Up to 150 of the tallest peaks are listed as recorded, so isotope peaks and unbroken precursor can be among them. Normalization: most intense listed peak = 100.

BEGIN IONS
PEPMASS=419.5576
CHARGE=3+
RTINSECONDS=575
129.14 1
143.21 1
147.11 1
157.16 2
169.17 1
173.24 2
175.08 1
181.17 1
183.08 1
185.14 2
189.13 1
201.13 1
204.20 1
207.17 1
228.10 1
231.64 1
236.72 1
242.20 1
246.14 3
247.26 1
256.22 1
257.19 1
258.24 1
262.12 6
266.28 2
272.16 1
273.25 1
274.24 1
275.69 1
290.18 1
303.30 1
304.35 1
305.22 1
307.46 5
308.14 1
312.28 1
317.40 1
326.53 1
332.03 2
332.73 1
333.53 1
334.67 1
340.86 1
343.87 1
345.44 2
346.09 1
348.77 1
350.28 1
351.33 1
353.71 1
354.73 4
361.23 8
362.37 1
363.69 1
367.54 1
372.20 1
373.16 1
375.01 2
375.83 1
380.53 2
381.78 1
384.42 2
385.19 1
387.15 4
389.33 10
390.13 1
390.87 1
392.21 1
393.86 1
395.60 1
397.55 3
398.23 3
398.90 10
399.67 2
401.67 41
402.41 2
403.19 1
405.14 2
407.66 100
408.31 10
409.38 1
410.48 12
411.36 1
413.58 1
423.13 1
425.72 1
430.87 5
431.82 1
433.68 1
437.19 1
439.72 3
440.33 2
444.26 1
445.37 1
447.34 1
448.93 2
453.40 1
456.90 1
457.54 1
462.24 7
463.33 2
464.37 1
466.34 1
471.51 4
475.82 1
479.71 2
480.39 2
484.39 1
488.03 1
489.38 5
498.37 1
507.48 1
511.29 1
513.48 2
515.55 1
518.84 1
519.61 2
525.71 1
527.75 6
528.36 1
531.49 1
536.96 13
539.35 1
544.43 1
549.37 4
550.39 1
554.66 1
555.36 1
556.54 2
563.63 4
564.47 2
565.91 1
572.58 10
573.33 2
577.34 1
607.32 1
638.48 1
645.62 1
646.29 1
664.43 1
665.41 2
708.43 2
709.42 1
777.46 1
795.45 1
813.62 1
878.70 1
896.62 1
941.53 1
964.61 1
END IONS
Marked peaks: {"262.12": "y2", "361.23": "y3", "362.37": "y3 isotope", "389.33": "b8-H2O++", "398.23": "b8++", "401.67": "y8-H2O++", "410.48": "y8++", "439.72": "b9-H2O++", "448.93": "b9++", "462.24": "y4", "463.33": "y4 isotope", "489.38": "b10-H2O++", "536.96": "y10++", "549.37": "y5", "550.39": "y5 isotope", "572.58": "y11++"}
Top hit: LADHLGTSTVSR
Confidence: almost certain
Modifications: none | Monoisotopic mass: 1255.6521 Da | Matched intensity: 33% | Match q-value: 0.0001 | Protein's organism: Trypanosoma brucei | Precursor neutral mass: 1255.651 Da

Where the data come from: Sample source (organism): Trypanosoma brucei brucei TREU927. Sample conditions: strain: TREU927; material: affinity-purified mitoribosomal small subunit assembly intermediate. Proteins were proteolysed with trypsin. For these measurements the instrument was LTQ Orbitrap Elite. MS2 resolution: low (0.5 m/z tolerance).